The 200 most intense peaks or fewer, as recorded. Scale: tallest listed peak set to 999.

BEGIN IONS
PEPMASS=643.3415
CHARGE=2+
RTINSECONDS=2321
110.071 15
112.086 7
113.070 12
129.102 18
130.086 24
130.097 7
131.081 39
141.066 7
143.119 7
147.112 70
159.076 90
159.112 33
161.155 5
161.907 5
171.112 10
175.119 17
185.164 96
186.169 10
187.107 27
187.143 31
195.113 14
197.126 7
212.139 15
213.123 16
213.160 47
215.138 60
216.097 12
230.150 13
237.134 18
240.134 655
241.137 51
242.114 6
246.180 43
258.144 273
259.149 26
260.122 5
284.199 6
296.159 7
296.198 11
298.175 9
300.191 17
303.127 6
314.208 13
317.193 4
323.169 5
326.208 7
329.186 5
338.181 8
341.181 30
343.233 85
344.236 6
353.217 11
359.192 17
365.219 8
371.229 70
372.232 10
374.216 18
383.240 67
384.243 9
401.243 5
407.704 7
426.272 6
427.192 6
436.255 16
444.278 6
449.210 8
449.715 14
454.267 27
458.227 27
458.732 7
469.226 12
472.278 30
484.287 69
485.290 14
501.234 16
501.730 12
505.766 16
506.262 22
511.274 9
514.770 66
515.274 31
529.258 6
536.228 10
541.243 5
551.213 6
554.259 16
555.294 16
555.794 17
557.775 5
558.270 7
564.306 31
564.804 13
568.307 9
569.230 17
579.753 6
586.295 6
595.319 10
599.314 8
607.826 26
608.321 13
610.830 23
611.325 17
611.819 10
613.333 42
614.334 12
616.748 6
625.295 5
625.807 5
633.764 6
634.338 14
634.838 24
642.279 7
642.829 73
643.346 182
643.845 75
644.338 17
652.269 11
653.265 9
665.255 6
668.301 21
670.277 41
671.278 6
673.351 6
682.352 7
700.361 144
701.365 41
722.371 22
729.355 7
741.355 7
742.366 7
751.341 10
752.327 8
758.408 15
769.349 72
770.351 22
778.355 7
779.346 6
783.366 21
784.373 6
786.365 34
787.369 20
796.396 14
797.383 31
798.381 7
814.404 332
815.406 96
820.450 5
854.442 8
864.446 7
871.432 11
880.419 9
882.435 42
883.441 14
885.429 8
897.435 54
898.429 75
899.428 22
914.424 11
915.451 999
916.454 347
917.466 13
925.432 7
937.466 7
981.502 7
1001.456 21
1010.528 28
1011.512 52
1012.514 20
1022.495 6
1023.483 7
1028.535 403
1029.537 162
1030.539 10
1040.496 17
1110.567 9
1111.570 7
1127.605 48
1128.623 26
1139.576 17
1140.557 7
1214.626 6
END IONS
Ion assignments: 147.112: y1, 246.180: y2, 383.240: y3, 484.287: y4, 613.333: y5, 700.361: y6, 814.404: y7, 407.704: y7^2, 915.451: y8, 458.227: y8^2, 1028.535: y9, 514.770: y9^2, 1127.605: y10, 564.306: y10^2, 1214.626: y11, 607.826: y11^2, 159.076: b2, 258.144: b3, 371.229: b4, 472.278: b5, 673.351: b7, 1040.496: b10, 1139.576: b11, 129.102: y1-H2O, 130.086: y1-NH3, 595.319: y5-H2O, 682.352: y6-H2O, 796.396: y7-H2O, 797.383: y7-NH3, 897.435: y8-H2O, 898.429: y8-NH3, 449.715: y8-NH3^2, 1010.528: y9-H2O, 1011.512: y9-NH3, 505.766: y9-H2O^2, 506.262: y9-NH3^2, 1110.567: y10-NH3, 555.794: y10-NH3^2, 599.314: y11-NH3^2, 141.066: b2-H2O, 240.134: b3-H2O, 353.217: b4-H2O, 454.267: b5-H2O, 568.307: b6-H2O, 885.429: b9-H2O, 1022.495: b10-H2O, 131.081: a2, 230.150: a3, 343.233: a4, 444.278: a5, 1111.570: a11, 634.338: p-H2O^2, 159.112: int(SV-CO), 185.164: int(VI-CO), 187.107: int(SV), 187.143: int(IT-CO), 197.126: int(IT-H2O), 213.160: int(VI), 215.138: int(IT), 216.097: int(TN), 237.134: int(HV), 296.198: int(VIT-H2O), 300.191: int(SVI), 303.127: int(TNS), 314.208: int(VIT), 338.181: int(THV), 110.071: immonium H, 186.169: int(VI-CO) iso1, 241.137: b3-H2O iso1, 259.149: b3 iso1, 344.236: a4 iso1, 372.232: b4 iso1, 384.243: y3 iso1, 458.732: y8^2 iso1, 485.290: y4 iso1, 515.274: y9^2 iso1, 564.804: y10^2 iso1, 614.334: y5 iso1, 701.365: y6 iso1, 798.381: y7-NH3 iso1, 815.406: y7 iso1, 899.428: y8-NH3 iso1, 916.454: y8 iso1, 1012.514: y9-NH3 iso1, 1029.537: y9 iso1, 1030.539: y9 iso2
Top hit: ASVITNSETHVK (0.99)
Calculated mass: 1284.6674 Da
Precursor mass error: +0.8 ppm
Measured neutral mass: 1284.668 Da

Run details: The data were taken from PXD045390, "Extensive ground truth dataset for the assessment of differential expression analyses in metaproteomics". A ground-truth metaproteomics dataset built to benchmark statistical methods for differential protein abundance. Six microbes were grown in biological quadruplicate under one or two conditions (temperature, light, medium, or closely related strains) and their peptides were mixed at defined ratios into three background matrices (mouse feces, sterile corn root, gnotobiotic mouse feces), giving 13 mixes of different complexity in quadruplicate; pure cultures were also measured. Digested with trypsin. Mass spectrometer Orbitrap Exploris 480, fragmentation HCD.